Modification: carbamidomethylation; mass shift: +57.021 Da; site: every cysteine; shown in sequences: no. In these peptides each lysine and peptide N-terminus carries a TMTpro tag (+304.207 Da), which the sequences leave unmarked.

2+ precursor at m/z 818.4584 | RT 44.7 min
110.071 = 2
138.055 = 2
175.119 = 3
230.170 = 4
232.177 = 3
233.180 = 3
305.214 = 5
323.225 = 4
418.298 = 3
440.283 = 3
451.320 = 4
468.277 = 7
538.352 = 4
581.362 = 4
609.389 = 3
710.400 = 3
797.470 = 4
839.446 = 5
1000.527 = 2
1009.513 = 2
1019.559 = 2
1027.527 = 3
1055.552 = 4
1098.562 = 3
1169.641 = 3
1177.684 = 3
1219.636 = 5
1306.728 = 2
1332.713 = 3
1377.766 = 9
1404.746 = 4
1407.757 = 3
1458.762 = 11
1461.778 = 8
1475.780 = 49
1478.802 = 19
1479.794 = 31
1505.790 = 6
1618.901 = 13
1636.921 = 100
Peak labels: 468.277 b1 | 839.446 b4 | 305.214 tag ion | 538.352 y2 | 797.470 y5 | 1055.552 y7 | 451.320 y1 | 581.362 b2 | 710.400 b3 | 609.389 y3 | 1027.527 b6 | 440.283 a1 | 1098.562 b7 | 1009.513 b6-H2O
Leading candidate: YIEESTASK, probability 90%
Modifications: only the fixed ones; Molecular formula: C60[13C]14H120N12[15N]4O24; Matched intensity: 15%; From protein: Mitochondrial proton/calcium exchanger protein (Letm1, Q5XIN6); Location: 597-605

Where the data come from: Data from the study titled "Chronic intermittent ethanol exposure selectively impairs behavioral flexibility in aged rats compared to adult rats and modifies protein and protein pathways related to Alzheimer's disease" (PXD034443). The sample was taken from Rattus norvegicus. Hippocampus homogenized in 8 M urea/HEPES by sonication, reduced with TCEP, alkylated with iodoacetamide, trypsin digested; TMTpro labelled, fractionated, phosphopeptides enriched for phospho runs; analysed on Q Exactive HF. Digestion was done with trypsin. The mass spectrometer used for acquisition was Q Exactive HF.